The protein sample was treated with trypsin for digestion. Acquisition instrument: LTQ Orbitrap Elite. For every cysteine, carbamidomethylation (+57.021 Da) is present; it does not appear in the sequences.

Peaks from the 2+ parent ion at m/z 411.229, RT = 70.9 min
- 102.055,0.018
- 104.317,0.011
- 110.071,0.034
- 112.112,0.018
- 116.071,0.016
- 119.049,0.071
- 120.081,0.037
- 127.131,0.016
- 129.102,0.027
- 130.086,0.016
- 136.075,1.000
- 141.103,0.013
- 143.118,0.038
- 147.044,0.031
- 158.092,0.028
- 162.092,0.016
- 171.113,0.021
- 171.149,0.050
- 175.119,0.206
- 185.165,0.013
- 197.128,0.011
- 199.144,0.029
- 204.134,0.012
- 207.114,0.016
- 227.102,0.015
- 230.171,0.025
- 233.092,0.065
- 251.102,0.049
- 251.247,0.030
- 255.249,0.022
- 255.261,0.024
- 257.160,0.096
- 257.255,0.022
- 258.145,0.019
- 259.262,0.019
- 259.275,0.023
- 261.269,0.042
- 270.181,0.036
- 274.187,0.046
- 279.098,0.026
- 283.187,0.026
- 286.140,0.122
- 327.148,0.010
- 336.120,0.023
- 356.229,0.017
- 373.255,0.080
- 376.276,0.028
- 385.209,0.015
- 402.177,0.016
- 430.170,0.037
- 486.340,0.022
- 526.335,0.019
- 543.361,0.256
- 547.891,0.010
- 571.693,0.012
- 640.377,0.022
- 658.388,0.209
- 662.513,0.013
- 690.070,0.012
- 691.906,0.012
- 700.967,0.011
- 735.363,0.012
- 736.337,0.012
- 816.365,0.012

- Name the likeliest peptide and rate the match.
  YDGLVVR
Estimated probability: 0.99

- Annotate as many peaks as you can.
  175.119 y1
274.187 y2
373.255 y3
486.340 y4
543.361 y5
658.388 y6
279.098 b2
336.120 b3
158.092 y1-NH3
257.160 y2-NH3
356.229 y3-NH3
526.335 y5-NH3
640.377 y6-H2O
251.102 a2
143.118 internal GL-CO
171.113 internal GL
171.149 internal VV-CO
199.144 internal VV
270.181 internal GLV
286.140 internal DGL
385.209 internal DGLV
136.075 immonium Y